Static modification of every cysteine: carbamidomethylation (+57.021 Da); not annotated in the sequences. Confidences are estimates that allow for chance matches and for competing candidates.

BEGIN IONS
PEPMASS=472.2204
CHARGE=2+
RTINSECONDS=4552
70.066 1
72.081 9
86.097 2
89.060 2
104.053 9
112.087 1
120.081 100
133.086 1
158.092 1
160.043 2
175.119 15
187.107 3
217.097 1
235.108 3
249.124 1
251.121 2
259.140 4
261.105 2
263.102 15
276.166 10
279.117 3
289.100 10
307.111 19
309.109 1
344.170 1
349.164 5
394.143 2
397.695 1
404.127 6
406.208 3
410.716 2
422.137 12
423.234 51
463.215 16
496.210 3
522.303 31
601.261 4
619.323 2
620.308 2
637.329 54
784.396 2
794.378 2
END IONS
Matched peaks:
175.119: y1
276.166: y2
423.234: y3
522.303: y4
637.329: y5
784.396: y6
160.043: b1
307.111: b2
422.137: b3
158.092: y1-17
259.140: y2-17
406.208: y3-17
619.323: y5-18
620.308: y5-17
289.100: b2-18
404.127: b3-18
279.117: a2
394.143: a3
463.215: prec-18^2
235.108: internal FD-28
249.124: internal FT
263.102: internal FD
72.081: imm(V)
104.053: imm(M)
112.087: imm(R-17)
120.081: imm(F)
Putative peptide: (fo)-MFDVFTR - 75%
Observed mass: 942.426 Da

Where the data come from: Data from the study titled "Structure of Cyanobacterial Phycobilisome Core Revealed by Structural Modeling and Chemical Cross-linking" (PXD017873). This one is from Synechocystis sp. PCC 6803 substr. GT-S. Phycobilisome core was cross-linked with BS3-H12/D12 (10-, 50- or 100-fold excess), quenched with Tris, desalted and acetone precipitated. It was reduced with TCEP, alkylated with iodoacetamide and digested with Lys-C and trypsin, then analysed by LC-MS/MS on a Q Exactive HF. The sample: treatment: BS3 chemical cross-linking. Proteins were cut into peptides with trypsin. Source instrument: Q Exactive HF.